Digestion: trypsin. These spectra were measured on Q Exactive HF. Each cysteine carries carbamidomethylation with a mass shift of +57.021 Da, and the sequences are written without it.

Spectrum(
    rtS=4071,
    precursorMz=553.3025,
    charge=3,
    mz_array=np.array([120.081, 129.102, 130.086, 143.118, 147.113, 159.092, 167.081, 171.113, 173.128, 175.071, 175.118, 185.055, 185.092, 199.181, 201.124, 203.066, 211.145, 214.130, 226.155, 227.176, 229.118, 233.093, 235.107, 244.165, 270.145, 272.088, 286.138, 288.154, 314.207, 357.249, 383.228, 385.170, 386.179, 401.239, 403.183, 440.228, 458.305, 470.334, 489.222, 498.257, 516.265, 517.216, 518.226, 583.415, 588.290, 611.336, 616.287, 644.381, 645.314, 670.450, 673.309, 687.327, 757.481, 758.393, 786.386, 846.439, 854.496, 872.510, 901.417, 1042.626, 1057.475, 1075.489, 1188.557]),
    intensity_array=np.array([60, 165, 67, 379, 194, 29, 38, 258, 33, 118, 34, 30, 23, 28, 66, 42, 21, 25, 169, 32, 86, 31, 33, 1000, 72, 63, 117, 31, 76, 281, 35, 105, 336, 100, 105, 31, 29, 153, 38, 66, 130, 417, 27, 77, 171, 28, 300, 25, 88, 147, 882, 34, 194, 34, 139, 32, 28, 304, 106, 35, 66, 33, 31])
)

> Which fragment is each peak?
147.113 (y1) | 244.165 (y2) | 357.249 (y3) | 470.334 (y4) | 583.415 (y5) | 670.450 (y6) | 757.481 (y7) | 872.510 (y8) | 1042.626 (y10) | 214.130 (b2) | 386.179 (b4) | 517.216 (b5) | 616.287 (b6) | 673.309 (b7) | 786.386 (b8) | 901.417 (b9) | 1075.489 (b11) | 1188.557 (b12) | 129.102 (y1-H2O) | 130.086 (y1-NH3) | 226.155 (y2-H2O) | 854.496 (y8-H2O) | 1057.475 (b11-H2O) | 489.222 (a5) | 588.290 (a6) | 645.314 (a7) | 758.393 (a8) | 143.118 (internal-GL-CO) | 171.113 (internal-GL) | 173.128 (internal-SI-CO) | 175.071 (internal-SS) | 185.055 (internal-DS-H2O) | 199.181 (internal-II-CO) | 201.124 (internal-SI) | 203.066 (internal-DS) | 211.145 (internal-LP) | 227.176 (internal-II) | 229.118 (internal-LD) | 270.145 (internal-SSI-H2O) | 286.138 (internal-GLD) | 288.154 (internal-SSI) | 314.207 (internal-SII) | 401.239 (internal-SSII) | 403.183 (internal-LDSS)

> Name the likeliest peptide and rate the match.
* GRGDMVGLDSSIILPK - confident